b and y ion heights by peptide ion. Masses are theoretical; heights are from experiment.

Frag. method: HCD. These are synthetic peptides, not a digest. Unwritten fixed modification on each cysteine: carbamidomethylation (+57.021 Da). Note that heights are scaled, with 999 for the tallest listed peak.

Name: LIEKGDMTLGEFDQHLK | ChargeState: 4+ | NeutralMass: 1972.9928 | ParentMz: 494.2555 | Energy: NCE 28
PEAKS
147.113 | 346 = y1
227.175 | 450 = b2
260.197 | 143 = y2
394.205 | 361 = b7^2+
394.208 | 361 = y6^2+
397.256 | 67 = y3
444.728 | 95 = b8^2+
458.730 | 104 = y7^2+
487.241 | 999 = y8^2+
525.314 | 148 = y4
543.783 | 461 = y9^2+
583.282 | 468 = y15^3+
594.302 | 232 = b11^2+
594.306 | 232 = y10^2+
620.977 | 558 = y16^3+
640.341 | 353 = y5
656.361 | 132 = b6
745.851 | 170 = y13^2+
787.402 | 518 = b7
787.410 | 518 = y6
809.898 | 99 = y14^2+
888.450 | 153 = b8
916.452 | 91 = y7
973.474 | 375 = y8

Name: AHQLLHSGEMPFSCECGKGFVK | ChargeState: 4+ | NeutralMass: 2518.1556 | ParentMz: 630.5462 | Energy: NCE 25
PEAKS
147.113 | 279 = y1
197.128 | 11 = y3^2+
209.103 | 999 = b2
246.181 | 75 = y2
282.169 | 10 = b5^2+
318.197 | 22 = y6^2+
337.162 | 144 = b3
350.698 | 456 = b6^2+
393.250 | 16 = y3
394.214 | 208 = b7^2+
398.213 | 98 = y7^2+
401.198 | 34 = b11^3+
422.725 | 75 = b8^2+
462.734 | 22 = y8^2+
472.553 | 230 = y12^3+
479.231 | 35 = b13^3+
487.246 | 561 = b9^2+
516.233 | 37 = y13^3+
542.749 | 85 = y9^2+
552.766 | 579 = b10^2+
563.330 | 166 = b5
586.265 | 185 = y10^2+
601.293 | 113 = b11^2+
635.388 | 104 = y6
652.952 | 165 = y17^3+
659.800 | 79 = y11^2+
674.827 | 125 = b12^2+
690.638 | 70 = b18^3+
690.646 | 70 = y18^3+
700.389 | 70 = b6
708.326 | 802 = y12^2+
709.645 | 39 = b19^3+
718.343 | 104 = b13^2+
728.341 | 118 = y19^3+
758.668 | 53 = b20^3+
771.027 | 607 = y20^3+
773.846 | 120 = y13^2+
791.691 | 21 = b21^3+
795.418 | 136 = y7
798.358 | 36 = b14^2+
816.713 | 20 = y21^3+
862.880 | 34 = b15^2+
866.878 | 151 = y15^2+
910.394 | 312 = y16^2+
924.461 | 43 = y8
973.485 | 51 = b9
978.924 | 28 = y17^2+
1035.453 | 30 = b18^2+
1035.466 | 30 = y18^2+
1084.491 | 52 = y9
1104.526 | 104 = b10
1137.498 | 21 = b20^2+
1171.523 | 58 = y10
1415.645 | 29 = y12

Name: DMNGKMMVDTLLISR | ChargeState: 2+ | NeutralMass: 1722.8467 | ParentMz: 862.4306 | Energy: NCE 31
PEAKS
175.119 | 63 = y1
247.075 | 133 = b2
262.151 | 134 = y2
361.118 | 79 = b3
375.235 | 95 = y3
418.139 | 122 = b4
488.319 | 103 = y4
546.234 | 74 = b5
601.403 | 42 = y5
653.865 | 120 = y11^2+
677.275 | 214 = b6
682.375 | 121 = y12^2+
702.451 | 272 = y6
731.859 | 8 = b13^2+
739.397 | 150 = y13^2+
804.917 | 121 = y14^2+
808.315 | 79 = b7
817.478 | 369 = y7
907.383 | 51 = b8
916.546 | 394 = y8
1022.410 | 39 = b9
1047.587 | 637 = y9
1178.627 | 999 = y10
1236.542 | 17 = b11
1306.722 | 74 = y11
1349.626 | 24 = b12
1363.744 | 115 = y12
1462.710 | 9 = b13
1477.786 | 42 = y13
1549.742 | 7 = b14

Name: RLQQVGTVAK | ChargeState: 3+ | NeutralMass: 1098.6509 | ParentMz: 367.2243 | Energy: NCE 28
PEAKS
147.113 | 999 = y1
218.150 | 482 = y2
270.192 | 359 = b2
317.218 | 302 = y3
398.251 | 591 = b3
475.287 | 634 = y5
526.310 | 768 = b4
574.356 | 183 = y6

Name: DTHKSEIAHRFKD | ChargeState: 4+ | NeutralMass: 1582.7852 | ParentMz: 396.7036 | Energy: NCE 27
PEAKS
134.045 | 289 = y1
217.082 | 149 = b2
351.688 | 249 = y5^2+
354.141 | 71 = b3
368.193 | 727 = y9^3+
387.206 | 481 = y6^2+
392.535 | 70 = b10^3+
410.891 | 96 = y10^3+
443.748 | 258 = y7^2+
456.577 | 999 = y11^3+
482.236 | 115 = b4
484.257 | 170 = b12^3+
490.260 | 392 = y12^3+
508.270 | 93 = y8^2+
551.786 | 272 = y9^2+
615.833 | 156 = y10^2+
702.368 | 117 = y5
773.405 | 95 = y6

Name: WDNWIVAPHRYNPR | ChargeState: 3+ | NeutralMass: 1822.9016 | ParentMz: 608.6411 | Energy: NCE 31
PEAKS
175.119 | 35 = y1
272.172 | 41 = y2
302.114 | 127 = b2
353.193 | 10 = y5^2+
386.215 | 9 = y3
416.156 | 115 = b3
421.723 | 7 = y6^2+
470.249 | 193 = y7^2+
505.768 | 327 = y8^2+
549.278 | 28 = y4
555.302 | 999 = y9^2+
602.236 | 28 = b4
611.844 | 965 = y10^2+
704.883 | 398 = y11^2+
705.379 | 286 = y5
715.320 | 5 = b5
761.905 | 660 = y12^2+
819.418 | 534 = y13^2+
825.402 | 79 = b13^2+
939.491 | 20 = y7